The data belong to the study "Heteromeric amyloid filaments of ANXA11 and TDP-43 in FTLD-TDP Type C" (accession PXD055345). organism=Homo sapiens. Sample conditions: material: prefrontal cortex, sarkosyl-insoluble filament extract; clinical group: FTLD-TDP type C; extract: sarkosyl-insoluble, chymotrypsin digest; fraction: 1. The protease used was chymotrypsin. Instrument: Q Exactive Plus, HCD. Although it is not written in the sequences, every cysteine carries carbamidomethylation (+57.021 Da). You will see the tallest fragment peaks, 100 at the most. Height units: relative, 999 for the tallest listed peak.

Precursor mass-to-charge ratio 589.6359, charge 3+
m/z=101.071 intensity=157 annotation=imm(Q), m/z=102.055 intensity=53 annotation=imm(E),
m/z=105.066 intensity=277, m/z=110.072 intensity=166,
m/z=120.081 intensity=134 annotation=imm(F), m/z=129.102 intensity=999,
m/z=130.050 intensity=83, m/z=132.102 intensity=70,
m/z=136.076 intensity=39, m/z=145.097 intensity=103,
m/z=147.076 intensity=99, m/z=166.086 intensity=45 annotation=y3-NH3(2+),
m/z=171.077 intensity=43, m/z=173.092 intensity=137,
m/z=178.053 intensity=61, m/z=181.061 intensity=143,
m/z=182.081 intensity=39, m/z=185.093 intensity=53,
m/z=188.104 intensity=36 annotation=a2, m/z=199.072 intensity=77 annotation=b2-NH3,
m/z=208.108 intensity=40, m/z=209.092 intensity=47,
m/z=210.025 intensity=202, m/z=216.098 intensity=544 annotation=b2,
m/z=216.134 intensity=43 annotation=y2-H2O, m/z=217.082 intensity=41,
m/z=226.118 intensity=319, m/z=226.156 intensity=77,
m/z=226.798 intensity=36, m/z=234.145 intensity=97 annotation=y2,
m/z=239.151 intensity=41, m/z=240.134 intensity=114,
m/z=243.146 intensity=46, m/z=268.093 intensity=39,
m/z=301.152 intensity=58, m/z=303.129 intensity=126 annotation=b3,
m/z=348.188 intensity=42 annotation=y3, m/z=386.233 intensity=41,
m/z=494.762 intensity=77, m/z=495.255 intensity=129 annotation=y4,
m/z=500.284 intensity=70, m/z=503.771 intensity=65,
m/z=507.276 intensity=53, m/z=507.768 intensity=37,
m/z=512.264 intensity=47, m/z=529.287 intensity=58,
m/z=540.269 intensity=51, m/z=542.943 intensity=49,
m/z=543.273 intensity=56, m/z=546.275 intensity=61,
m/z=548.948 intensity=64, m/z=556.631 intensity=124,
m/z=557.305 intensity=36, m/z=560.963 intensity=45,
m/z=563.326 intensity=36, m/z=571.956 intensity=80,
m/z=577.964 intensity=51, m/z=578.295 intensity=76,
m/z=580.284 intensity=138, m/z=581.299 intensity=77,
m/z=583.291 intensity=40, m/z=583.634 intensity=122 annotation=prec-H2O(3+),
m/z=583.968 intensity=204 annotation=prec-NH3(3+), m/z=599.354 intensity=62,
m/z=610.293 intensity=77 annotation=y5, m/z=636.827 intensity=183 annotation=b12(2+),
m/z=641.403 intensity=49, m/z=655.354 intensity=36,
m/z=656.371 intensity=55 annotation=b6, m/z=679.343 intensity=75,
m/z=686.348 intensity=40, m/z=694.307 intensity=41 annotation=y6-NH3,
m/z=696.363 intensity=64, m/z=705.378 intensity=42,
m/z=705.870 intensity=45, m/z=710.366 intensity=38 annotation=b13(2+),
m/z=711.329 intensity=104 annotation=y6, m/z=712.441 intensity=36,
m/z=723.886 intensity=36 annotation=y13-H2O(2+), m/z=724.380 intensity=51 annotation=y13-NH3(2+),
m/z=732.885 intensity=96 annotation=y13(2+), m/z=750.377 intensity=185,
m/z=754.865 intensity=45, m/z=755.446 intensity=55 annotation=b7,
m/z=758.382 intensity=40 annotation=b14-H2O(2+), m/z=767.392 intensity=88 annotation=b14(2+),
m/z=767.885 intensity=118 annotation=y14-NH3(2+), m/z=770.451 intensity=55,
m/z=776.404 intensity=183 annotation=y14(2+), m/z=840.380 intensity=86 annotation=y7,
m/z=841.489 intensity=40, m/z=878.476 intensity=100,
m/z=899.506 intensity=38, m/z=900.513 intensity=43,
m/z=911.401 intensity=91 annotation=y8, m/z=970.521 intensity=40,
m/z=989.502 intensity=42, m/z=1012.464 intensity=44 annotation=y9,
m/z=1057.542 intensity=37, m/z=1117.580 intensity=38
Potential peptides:
1. SQSPKKVTAETDFNKS (99%)
Modified residues: none; Formula: C75H123N21O28; Monoisotopic mass: 1765.8846 Da; Mass error: +0.7 ppm; Share of listed intensity explained: 35%; Backbone bonds with an ion: 11 of 15; Protein: SRC kinase signaling inhibitor 1 (SRCIN1, Q9C0H9); Protein positions: 842-857; Protein's organism: Homo sapiens; Termini: one end was not made by the enzyme; Residues the ladder does not order: S1-Q2, P4-K6, K15-S16